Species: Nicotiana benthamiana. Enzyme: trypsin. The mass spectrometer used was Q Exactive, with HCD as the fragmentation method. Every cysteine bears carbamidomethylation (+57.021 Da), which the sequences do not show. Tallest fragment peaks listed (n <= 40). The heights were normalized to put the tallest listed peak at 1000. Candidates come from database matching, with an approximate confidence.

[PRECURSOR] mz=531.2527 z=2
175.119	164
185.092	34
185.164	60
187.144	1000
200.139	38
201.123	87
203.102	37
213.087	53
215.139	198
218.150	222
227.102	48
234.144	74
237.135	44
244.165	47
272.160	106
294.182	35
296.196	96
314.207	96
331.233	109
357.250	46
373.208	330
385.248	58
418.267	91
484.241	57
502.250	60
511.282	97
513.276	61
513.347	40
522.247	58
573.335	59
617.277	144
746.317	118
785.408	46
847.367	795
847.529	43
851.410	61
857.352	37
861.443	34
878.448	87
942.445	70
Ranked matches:
#1 TLTEDEPEK, 99%
Modified residues: none; Monoisotopic mass: 1060.4924 Da; Precursor mass error: -1.5 ppm; Matched intensity: 58%; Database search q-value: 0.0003; Order taken from the database: T1-L2, P7-K9
Interpreted peaks: 373.208 y3 | 502.250 y4 | 617.277 y5 | 746.317 y6 | 847.367 y7 | 215.139 b2 | 484.241 y4-H2O | 942.445 y8-H2O | 187.144 a2 | 522.247 prec-H2O²⁺ | 227.102 internal EP